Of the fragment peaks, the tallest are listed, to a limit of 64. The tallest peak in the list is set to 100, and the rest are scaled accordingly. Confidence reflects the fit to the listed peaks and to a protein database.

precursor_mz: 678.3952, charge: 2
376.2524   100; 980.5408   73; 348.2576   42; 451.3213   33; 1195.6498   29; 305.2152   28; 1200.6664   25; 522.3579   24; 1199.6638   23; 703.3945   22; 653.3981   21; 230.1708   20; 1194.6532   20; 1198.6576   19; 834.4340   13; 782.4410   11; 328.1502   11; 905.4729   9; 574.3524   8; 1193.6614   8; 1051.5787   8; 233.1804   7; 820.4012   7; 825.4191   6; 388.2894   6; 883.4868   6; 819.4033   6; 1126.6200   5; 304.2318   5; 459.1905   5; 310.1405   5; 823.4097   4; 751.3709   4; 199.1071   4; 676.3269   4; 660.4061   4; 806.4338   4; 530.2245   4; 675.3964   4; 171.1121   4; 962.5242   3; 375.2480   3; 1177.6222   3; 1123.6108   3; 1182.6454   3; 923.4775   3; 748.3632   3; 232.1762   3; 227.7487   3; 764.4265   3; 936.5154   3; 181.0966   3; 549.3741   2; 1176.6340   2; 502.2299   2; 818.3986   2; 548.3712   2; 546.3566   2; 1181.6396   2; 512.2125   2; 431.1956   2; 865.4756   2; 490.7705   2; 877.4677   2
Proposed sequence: [TMTpro]-APTEMAK[TMTpro] [0.99]
Modifications: a TMTpro tag on the N-terminus and a TMTpro tag on K7 | Chemical formula: C47[13C]14H104N10[15N]4O17S | Error: -1.3 ppm | Bonds covered: 6 of 6 | Protein's organism: Homo sapiens
Ion assignments: b1 at 376.2524, y6 at 980.5408, a1 at 348.2576, y1 at 451.3213, whole tag at 305.2152, y2 at 522.3579, b4 at 703.3945, y3 at 653.3981, b5 at 834.4340, y4 at 782.4410, internal PTE at 328.1502, b6 at 905.4729, b3 at 574.3524, y5 at 883.4868, internal PTEM at 459.1905, internal PTE-H2O at 310.1405, internal PT at 199.1071, internal PTEMA at 530.2245, a4 at 675.3964, internal PT-CO at 171.1121, y6-H2O at 962.5242, y4-H2O at 764.4265, internal PT-H2O at 181.0966, a3 at 546.3566, y5-H2O at 865.4756, y6++ at 490.7705

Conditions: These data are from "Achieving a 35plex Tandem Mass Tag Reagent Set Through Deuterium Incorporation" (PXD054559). Origin (species): Homo sapiens. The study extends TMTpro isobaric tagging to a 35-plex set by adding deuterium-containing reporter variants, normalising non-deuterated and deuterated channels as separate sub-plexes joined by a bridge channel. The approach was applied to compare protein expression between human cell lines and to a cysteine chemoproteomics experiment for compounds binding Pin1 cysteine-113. Sample conditions: material: cells. Digest: trypsin. Fragmentation by HCD.